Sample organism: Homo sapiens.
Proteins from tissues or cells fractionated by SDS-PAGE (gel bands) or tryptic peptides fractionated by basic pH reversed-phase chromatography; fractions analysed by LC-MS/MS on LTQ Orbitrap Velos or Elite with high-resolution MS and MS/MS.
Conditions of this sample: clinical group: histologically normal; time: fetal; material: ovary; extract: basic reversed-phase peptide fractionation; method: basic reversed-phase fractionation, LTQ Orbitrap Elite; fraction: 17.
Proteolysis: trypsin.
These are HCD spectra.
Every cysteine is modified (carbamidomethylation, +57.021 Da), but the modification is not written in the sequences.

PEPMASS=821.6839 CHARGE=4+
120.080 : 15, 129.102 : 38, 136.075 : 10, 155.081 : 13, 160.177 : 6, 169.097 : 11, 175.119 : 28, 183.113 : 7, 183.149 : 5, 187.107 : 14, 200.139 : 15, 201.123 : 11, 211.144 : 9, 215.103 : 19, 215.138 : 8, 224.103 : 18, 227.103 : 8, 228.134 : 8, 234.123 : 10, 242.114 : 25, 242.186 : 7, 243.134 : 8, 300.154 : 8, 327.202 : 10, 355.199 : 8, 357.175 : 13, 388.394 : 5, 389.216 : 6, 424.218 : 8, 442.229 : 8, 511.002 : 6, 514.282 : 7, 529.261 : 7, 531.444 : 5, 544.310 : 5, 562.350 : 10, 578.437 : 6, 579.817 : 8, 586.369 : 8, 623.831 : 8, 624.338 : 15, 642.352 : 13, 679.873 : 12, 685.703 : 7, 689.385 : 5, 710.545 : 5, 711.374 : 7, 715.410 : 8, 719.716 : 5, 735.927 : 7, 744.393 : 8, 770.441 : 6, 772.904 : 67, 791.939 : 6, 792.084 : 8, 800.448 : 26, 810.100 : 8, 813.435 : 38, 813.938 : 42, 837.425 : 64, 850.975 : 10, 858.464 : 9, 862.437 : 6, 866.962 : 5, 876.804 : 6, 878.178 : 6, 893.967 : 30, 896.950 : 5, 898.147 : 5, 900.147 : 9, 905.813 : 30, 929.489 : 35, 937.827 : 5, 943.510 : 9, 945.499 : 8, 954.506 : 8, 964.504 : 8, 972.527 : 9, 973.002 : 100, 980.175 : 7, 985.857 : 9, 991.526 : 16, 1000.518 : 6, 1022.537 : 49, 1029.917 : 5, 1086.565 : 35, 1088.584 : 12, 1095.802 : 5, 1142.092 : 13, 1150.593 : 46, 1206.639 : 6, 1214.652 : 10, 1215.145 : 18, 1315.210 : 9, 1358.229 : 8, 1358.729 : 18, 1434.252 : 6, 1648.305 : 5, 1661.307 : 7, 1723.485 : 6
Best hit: VDPGSISSLKQQVSALEGELSGRTEELAQVR [firm, 99%]
Mods: none
Calculated monoisotopic mass: 3282.7056 Da
Backbone bonds with an ion: 23 of 30
Protein match: KN motif and ankyrin repeat domain-containing protein 4 (KANK4, Q5T7N3)
Observed mass: 3282.706 Da
Fragment ions: 973.002 = y(18)^2+ | 772.904 = y(14)^2+ | 837.425 = y(15)^2+ | 1022.537 = y(19)^2+ | 1150.593 = y(21)^2+ | 1086.565 = y(20)^2+ | 929.489 = y(17)^2+ | 905.813 = y(25)^3+ | 893.967 = y(16)^2+ | 175.119 = y(1) | 242.114 = int(PGS) | 215.103 = b(2) | 224.103 = int(PGS-H2O) | 1358.729 = y(12) | 1215.145 = y(22)^2+ 13C | 991.526 = y(28)^3+ | 200.139 = int(QV-CO) | 187.107 = a(2) | 1142.092 = y(21)-NH3^2+ | 155.081 = int(PG) | 679.873 = y(12)^2+ | 201.123 = int(SI) | 1214.652 = y(22)^2+ | 943.510 = y(26)^3+ | 972.527 = y(27)^3+ | 945.499 = y(8) | 243.134 = int(LE) | 579.817 = y(10)^2+ | 810.100 = y(22)^3+ | 715.410 = y(6) | 744.393 = y(13)^2+ | 355.199 = int(PGSI) | 215.138 = int(LE-CO) | 300.154 = int(LEG) | 1358.229 = y(25)^2+ | 586.369 = y(5) | 228.134 = int(QV) | 442.229 = int(ELAQ) | 183.113 = int(SI-H2O) | 242.186 = int(LK) | 529.261 = int(PGSISS) | 876.804 = y(24)^3+ | 937.827 = b(27)^3+